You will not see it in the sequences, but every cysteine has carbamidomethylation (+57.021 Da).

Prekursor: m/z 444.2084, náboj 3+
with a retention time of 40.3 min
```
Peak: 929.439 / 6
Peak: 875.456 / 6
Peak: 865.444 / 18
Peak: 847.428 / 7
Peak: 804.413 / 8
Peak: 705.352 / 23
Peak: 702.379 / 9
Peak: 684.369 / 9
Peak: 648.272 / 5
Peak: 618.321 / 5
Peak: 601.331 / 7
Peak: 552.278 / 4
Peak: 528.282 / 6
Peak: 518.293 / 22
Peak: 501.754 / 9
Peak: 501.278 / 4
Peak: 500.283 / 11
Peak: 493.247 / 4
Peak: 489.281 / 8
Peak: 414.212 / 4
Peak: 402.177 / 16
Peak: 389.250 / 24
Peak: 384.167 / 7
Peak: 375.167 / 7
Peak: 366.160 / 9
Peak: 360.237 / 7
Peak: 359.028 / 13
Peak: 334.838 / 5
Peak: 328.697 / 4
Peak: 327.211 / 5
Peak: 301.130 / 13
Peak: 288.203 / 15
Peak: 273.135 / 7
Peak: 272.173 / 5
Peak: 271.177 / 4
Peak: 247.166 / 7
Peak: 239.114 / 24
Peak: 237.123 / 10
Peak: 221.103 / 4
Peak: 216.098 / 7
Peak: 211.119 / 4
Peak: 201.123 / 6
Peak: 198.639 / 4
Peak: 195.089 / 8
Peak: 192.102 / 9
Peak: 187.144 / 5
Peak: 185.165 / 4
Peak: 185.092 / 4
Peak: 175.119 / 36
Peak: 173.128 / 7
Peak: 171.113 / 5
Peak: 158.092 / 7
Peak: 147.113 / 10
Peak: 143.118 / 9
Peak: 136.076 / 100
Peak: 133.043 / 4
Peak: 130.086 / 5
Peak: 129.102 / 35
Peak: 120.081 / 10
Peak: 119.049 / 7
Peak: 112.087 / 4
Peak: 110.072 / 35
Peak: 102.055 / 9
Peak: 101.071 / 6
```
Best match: YTHYTM(+15.99)ETLR
Conf.: near certain, 98%
Modified residues: oxidation on M6 | Elemental formula: C58H87N15O19S | Calculated mass: 1329.6023 Da | Intensity explained: 57% | Cleavages seen: 5 of 9 | Source protein: F-actin cross-linking protein (DPMN_090261, A0A9D4KXE1) | Order not fixed by the main ion series: Y1-H3, Y4-M6
Fragment annotation: imm. E (102.055), imm. H (110.072), imm. R-NH3 (112.087), imm. Y (136.076), y1-NH3 (158.092), y1 (175.119), internal-TH-CO (211.119), internal-TH-H2O (221.103), a2 (237.123), internal-TH (239.114), y2-NH3 (271.177), internal-HY-CO (273.135), y2 (288.203), internal-HY (301.130), b3-H2O (384.167), y3 (389.250), b3 (402.177), y4-H2O (500.283), y4 (518.293), y5-CH4SO (601.331), b5-H2O (648.272), y6-CH4SO (702.379), y7-CH4SO (865.444), y7 (929.439)

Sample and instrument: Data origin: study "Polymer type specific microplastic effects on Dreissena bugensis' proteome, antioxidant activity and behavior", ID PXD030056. The analysed material came from Dreissena rostriformis bugensis. Sample conditions: material: digestive gland. Proteins were digested with trypsin. The instrument in this experiment was Q Exactive HF-X.